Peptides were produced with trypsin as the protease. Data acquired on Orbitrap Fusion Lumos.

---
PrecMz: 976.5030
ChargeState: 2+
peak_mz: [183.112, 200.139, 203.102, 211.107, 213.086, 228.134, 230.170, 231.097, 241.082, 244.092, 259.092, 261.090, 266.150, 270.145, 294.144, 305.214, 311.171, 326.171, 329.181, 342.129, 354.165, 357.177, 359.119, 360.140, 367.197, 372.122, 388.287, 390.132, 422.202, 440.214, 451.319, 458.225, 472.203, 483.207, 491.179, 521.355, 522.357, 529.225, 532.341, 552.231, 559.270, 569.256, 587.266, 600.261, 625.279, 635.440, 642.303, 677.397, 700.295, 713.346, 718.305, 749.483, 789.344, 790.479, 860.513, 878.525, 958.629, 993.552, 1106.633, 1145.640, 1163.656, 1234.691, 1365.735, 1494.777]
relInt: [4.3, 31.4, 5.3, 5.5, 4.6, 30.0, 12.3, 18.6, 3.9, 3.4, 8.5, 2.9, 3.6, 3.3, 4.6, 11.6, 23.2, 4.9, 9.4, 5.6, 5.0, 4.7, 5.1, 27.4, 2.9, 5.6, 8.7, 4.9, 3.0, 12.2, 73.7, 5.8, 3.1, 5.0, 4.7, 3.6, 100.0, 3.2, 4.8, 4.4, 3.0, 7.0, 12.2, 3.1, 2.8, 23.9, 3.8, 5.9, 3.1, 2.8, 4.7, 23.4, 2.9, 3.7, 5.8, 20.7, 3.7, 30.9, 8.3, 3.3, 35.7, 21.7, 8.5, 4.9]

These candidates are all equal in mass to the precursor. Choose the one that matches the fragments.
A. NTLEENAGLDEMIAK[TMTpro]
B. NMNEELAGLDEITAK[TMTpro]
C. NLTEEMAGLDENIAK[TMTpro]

Answer: C
The matched b and y ions number 8 for A, 3 for B and 17 for C.

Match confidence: 0.99
Ions assigned: 451.32 (y1) | 522.36 (y2) | 635.44 (y3) | 749.48 (y4) | 878.53 (y5) | 993.55 (y6) | 1106.63 (y7) | 1163.66 (y8) | 1234.69 (y9) | 1365.74 (y10) | 1494.78 (y11) | 228.13 (b2) | 329.18 (b3) | 458.23 (b4) | 587.27 (b5) | 718.31 (b6) | 789.34 (b7) | 860.51 (y5-H2O) | 1145.64 (y8-H2O) | 211.11 (b2-NH3) | 311.17 (b3-H2O) | 440.21 (b4-H2O) | 569.26 (b5-H2O) | 700.30 (b6-H2O) | 200.14 (a2) | 559.27 (a5) | 203.10 (int TE-CO) | 213.09 (int TE-H2O) | 231.10 (int TE) | 241.08 (int EE-H2O) | 244.09 (int EN) | 259.09 (int EE) | 261.09 (int EM) | 342.13 (int TEE-H2O) | 357.18 (int ENI) | 359.12 (int DEN) | 360.14 (int TEE) | 372.12 (int EEM-H2O) | 390.13 (int EEM) | 472.20 (int LDEN) | 491.18 (int TEEM) | 305.21 (whole tag)